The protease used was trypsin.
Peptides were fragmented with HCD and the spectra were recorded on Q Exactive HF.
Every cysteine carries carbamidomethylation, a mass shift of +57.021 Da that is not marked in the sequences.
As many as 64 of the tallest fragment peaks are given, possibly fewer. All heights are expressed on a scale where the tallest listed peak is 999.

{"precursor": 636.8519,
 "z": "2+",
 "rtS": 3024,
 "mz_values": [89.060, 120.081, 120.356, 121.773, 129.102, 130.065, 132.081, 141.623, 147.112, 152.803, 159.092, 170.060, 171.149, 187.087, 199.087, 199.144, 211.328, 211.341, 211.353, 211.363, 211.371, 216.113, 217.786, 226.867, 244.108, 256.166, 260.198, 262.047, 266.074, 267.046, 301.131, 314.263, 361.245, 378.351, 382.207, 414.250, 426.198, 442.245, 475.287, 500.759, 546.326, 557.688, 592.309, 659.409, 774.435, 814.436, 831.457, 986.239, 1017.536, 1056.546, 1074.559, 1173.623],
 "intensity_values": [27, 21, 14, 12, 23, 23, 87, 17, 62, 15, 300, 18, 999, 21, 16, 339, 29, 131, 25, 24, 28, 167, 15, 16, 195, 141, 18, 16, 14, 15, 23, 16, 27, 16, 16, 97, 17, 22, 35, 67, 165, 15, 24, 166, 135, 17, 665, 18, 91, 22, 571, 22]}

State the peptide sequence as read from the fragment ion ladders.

Charge 2+ and m/z 636.8519 put the neutral mass of the precursor at 1271.689 Da.

From the C-terminus, the y series, with water plus one proton (19.018) as its origin:
y1 147.112: +128.094 = K
y2 260.198: +113.086 = L/I
y3 361.245: +101.047 = T
y4 475.287: +114.042 = N
y5 546.326: +71.039 = A
y6 659.409: +113.083 = L/I
y7 774.435: +115.026 = a mass that would fit D
y8 831.457: +57.022 = G
y9 1017.536: +186.079 = W
y10 1074.559: +57.023 = G
y11 1173.623: +99.064 = V
MH+ - last y ion: 99.07 = V

Take a proton (1.007) as the start and read the b series from the N-terminus:
b2 199.144: +198.137 = a mass that would fit V + V
b3 256.166: +57.022 = G
b4 442.245: +186.079 = W

Partial sequence: VVGWG<115.026>LANTLK. Any L could be I.

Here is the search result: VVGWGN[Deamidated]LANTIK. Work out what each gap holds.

N[Deamidated] accounts for the 115.026 gap (calc. 115.027).
The peptide's calculated mass is 1271.687 Da.

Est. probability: 0.99
Peak assignments: 147.112 (y1); 260.198 (y2); 361.245 (y3); 475.287 (y4); 546.326 (y5); 659.409 (y6); 774.435 (y7); 831.457 (y8); 1017.536 (y9); 1074.559 (y10); 1173.623 (y11); 199.144 (b2); 256.166 (b3); 442.245 (b4); 129.102 (y1-H2O); 814.436 (y8-NH3); 500.759 (y9-NH3(2+)); 1056.546 (y10-H2O); 171.149 (a2); 414.250 (a4); 216.113 (internal GW-CO); 244.108 (internal GW); 301.131 (internal GWG); 159.092 (imm(W))